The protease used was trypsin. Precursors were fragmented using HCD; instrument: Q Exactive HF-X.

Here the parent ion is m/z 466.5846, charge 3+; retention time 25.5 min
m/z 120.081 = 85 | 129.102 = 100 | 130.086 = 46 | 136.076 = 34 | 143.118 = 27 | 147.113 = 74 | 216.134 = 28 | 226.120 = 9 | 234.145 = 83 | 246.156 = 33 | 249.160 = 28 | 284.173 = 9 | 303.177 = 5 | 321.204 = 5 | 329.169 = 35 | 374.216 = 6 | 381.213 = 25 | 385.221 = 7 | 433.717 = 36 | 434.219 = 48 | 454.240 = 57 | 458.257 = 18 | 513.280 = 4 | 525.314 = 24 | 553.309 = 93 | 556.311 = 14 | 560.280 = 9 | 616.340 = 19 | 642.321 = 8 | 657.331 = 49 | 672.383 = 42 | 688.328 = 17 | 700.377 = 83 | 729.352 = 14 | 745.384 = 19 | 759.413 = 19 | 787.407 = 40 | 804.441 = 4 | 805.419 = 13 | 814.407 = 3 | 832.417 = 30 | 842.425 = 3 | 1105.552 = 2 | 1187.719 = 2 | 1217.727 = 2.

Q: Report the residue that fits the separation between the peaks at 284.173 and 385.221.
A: That is a gap of 101.048, so it matches threonine (T) (residue mass 101.048).

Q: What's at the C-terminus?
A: That is lysine (K).

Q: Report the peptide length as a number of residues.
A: The peptide has 12 residues.

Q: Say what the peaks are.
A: 147.113 [y1 +K], 284.173 [y2 +H], 385.221 [y3 +T], 513.280 [y4 +Q], 642.321 [y5 +E], 729.352 [y6 +S], 556.311 [b5], 129.102 [y1-H2O], 130.086 [y1-NH3], 143.118 [a2]

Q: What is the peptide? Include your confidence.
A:
* GLKEQLSEQTHK [99%]

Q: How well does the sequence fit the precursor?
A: Theoretical m/z 466.5843; mass error +0.7 ppm.

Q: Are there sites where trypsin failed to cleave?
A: 1 skipped, after K3.

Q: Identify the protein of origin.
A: Uveal autoantigen with coiled-coil domains and ankyrin repeats (Uaca, Q8CGB3), residues 1006 to 1017.

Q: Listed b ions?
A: b5.